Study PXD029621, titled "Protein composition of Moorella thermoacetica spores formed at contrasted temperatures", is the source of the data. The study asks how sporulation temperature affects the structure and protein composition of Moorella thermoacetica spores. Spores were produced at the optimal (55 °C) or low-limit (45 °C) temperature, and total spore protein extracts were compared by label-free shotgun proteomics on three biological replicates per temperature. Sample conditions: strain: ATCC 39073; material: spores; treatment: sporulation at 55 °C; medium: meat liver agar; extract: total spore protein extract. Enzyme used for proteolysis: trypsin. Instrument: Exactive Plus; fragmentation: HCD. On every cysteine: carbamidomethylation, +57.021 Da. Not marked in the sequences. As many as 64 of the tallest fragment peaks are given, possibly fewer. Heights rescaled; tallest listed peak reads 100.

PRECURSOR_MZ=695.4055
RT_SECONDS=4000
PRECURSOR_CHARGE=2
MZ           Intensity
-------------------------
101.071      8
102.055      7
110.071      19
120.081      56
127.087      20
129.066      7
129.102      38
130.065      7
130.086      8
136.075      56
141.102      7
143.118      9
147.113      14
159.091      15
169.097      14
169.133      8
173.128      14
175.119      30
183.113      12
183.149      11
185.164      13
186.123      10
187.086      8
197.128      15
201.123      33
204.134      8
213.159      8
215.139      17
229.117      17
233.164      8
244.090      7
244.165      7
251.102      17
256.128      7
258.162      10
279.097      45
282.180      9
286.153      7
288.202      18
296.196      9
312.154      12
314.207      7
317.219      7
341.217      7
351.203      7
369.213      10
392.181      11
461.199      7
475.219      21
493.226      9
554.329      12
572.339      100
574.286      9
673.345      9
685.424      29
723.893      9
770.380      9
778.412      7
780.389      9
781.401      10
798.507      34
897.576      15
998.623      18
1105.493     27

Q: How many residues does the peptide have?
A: Residues: 13.

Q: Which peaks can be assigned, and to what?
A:
| m/z | ion |
|---|---|
| 129.102 | y1-H2O |
| 130.086 | y1-NH3 |
| 136.075 | Y immonium |
| 147.113 | y1 |
| 173.128 | TV-CO internal |
| 183.113 | TV-H2O internal |
| 185.164 | VI-CO internal |
| 186.123 | y2-H2O |
| 197.128 | IT-H2O internal |
| 201.123 | TV internal |
| 204.134 | y2 |
| 213.159 | VI internal |
| 215.139 | IT internal |
| 229.117 | DI internal |
| 251.102 | a2 |
| 256.128 | PGT internal |
| 279.097 | b2 |
| 296.196 | ITV-H2O internal |
| 314.207 | ITV internal |
| 317.219 | y3 |
| 369.213 | LPGT internal |
| 392.181 | b3 |
| 475.219 | b4-H2O |
| 493.226 | b4 |
| 554.329 | y6-H2O |
| 572.339 | y6 |
| 574.286 | b5-H2O |
| 685.424 | y7 |
| 798.507 | y8 |
| 897.576 | y9 |
| 998.623 | y10 |

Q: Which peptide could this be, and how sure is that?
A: YDITVILPGTIGK
Assignment confidence: almost certain, 99%

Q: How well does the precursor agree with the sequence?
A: The m/z should be 695.4030 in theory, so the error is +3.5 ppm.

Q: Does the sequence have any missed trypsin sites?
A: There are none.

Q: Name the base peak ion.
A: m/z 572.339 is assigned as y6, that is, the last 6 residues (PGTIGK), charge 1+.